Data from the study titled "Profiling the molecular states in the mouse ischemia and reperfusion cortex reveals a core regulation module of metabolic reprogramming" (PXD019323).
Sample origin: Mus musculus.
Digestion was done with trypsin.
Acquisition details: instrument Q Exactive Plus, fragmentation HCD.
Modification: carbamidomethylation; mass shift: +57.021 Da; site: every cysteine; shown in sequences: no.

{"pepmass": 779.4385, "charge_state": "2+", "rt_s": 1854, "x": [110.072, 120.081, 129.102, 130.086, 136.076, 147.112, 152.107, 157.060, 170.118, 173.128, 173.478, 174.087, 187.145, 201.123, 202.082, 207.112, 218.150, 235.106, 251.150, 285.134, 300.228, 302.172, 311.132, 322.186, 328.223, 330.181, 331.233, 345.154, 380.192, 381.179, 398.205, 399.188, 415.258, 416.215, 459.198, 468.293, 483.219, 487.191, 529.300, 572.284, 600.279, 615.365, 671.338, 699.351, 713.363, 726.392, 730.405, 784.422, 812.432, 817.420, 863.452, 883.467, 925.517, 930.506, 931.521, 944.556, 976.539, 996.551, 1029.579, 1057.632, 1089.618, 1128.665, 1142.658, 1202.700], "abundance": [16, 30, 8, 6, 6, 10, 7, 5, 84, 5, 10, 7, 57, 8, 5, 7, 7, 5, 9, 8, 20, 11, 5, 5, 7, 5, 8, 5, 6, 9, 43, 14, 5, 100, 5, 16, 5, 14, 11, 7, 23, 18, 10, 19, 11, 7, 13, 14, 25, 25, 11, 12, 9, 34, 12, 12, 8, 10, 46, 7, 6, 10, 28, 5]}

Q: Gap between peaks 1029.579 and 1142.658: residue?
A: Observed difference: 113.079. Matching residue: leucine or isoleucine (L/I). Residue mass: 113.084.

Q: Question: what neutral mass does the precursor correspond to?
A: Evaluating 2 × (m/z − 1.00728) gives 1556.862 Da.

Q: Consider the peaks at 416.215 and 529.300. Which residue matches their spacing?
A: The residue mass of leucine or isoleucine (L/I) is 113.084, which matches the gap of 113.085.

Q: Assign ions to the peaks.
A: y1 = 147.11; y2 = 218.15; y3 = 331.23; y4 = 468.29; y5 = 615.37; y7 = 817.42; y8 = 930.51; y9 = 1029.58; y10 = 1142.66; b2 = 202.08; b3 = 416.22; b4 = 529.30; y1-H2O = 129.10; y1-NH3 = 130.09; y2-NH3 = 201.12; y6-NH3 = 713.36; b3-H2O = 398.21; b3-NH3 = 399.19; a2 = 174.09; HL internal = 251.15; FH internal = 285.13; K(hib)I-CO internal = 300.23; SK(hib) internal = 302.17; HLA internal = 322.19; K(hib)I internal = 328.22; SK(hib)I internal = 415.26; SDFH internal = 487.19; H immonium = 110.07; F immonium = 120.08

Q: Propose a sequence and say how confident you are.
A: NSK(hib)IVISDFHLAK (90%)

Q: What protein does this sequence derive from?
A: CaM kinase-like vesicle-associated protein (Camkv, Q3UHL1), residues 159 to 171.

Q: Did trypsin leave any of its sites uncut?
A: Zero.

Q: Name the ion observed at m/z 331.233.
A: What appears at m/z 331.233 is y3, namely the last 3 residues (LAK), charge 1+.

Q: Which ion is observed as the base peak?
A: The annotation at m/z 416.215 is b3, which stands for the first 3 residues (NSK), charge 1+.